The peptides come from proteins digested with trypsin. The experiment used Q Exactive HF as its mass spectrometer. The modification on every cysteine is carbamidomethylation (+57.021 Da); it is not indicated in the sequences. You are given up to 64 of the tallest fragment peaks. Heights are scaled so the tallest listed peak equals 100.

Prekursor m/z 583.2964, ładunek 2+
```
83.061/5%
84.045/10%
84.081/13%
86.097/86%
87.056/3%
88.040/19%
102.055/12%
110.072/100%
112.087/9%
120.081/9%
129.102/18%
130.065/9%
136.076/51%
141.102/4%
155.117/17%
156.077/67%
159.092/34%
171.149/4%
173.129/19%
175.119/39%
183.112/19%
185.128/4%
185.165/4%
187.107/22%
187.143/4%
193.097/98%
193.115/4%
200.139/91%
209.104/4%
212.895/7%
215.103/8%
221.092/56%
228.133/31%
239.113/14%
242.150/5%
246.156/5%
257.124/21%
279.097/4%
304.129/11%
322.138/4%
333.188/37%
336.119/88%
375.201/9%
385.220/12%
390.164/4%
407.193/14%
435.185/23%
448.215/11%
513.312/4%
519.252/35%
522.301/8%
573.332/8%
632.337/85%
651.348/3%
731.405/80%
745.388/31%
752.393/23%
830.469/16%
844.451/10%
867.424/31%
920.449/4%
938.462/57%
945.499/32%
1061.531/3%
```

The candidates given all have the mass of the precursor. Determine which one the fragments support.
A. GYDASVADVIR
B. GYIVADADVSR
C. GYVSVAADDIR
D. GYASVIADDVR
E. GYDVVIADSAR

GYDVVIADSAR, listed as E. Compare the matched b and y ions: 6 for A, 3 for B, 4 for C, 3 for D and 12 for E.

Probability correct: 99%
Labelled peaks: imm L/I = 86.10; imm D = 88.04; imm R-NH3 = 112.09; imm Y = 136.08; y1 = 175.12; internal-IA = 185.13; internal-DV-CO = 187.11; a2 = 193.10; internal-DV = 215.10; b2 = 221.09; y2 = 246.16; internal-YD = 279.10; y3 = 333.19; b3 = 336.12; a4 = 407.19; b4 = 435.19; y4 = 448.22; y5 = 519.25; y6 = 632.34; y7 = 731.41; y8 = 830.47; y9 = 945.50